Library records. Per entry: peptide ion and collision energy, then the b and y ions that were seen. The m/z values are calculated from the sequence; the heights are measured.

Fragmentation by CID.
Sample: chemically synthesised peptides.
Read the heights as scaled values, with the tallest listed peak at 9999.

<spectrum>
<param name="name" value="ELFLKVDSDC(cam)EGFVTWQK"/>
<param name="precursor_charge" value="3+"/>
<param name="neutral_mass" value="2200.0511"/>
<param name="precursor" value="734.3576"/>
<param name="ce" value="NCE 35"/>
<mz>243.1339 275.1714 331.1870 365.7285 390.2024 404.7213 423.2420 433.2320 461.2507 466.7580 497.7533 503.2864 524.2715 562.2984 577.7686 604.2868 631.3813 635.2820 661.3668 668.8081 678.7981 697.3188 770.8530 785.8458 808.4352 820.3873 845.4767 849.8932 865.4567 870.9111 906.4352 932.5088 963.9507 979.9695 994.4993 1027.9800 1036.5115 1047.5356 1154.5299 1207.5664 1269.5569 1336.6089 1356.5889 1393.6304</mz>
<intensity>737 526 211 211 737 737 211 526 3156 1473 526 737 737 9999 1473 1053 1053 1263 9579 3051 3264 2632 2946 1263 2842 5683 1368 3684 6738 2106 1894 632 1263 7577 2420 5790 421 737 316 421 105 316 211 211</intensity>
<assignment>"b2" "y2" "y5 2+" "b6 2+" "b3" "y6 2+" "b7 2+" "y7 2+" "y3" "b8 2+" "y8 2+" "b4" "b9 2+" "y4" "y9 2+" "b10 2+" "b5" "y10 2+" "y5" "b11 2+" "y11 2+" "b12 2+" "b13 2+" "y13 2+" "y6" "b14 2+" "b7" "y14 2+" "y7" "b15 2+" "y15 2+" "b8" "b16 2+" "y16 2+" "y8" "b17 2+" "y17 2+" "b9" "y9" "b10" "y10" "b11" "y11" "b12"</assignment>
</spectrum>

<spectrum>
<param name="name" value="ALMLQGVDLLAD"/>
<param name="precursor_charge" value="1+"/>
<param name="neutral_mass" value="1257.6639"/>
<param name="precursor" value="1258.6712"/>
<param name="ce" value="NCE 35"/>
<mz>429.2530 557.3116 614.3331 645.3454 702.3668 713.4014 828.4284 830.4254 941.5125 943.5095 1054.5966 1074.5499 1125.6337 1187.6340</mz>
<intensity>300 400 200 200 300 1100 1300 500 6699 600 9999 1200 8598 200</intensity>
<assignment>"b4" "b5" "b6" "y6" "y7" "b7" "b8" "y8" "b9" "y9" "b10" "y10" "b11" "y11"</assignment>
</spectrum>

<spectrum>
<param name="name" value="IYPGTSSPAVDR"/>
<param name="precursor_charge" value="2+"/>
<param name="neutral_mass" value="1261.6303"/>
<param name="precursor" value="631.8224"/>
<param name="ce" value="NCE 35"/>
<mz>277.1547 493.7487 557.3042 575.2804 731.3682 986.4902</mz>
<intensity>200 9999 100 200 100 1000</intensity>
<assignment>"b2" "y10 2+" "y5" "y11 2+" "y7" "y10"</assignment>
</spectrum>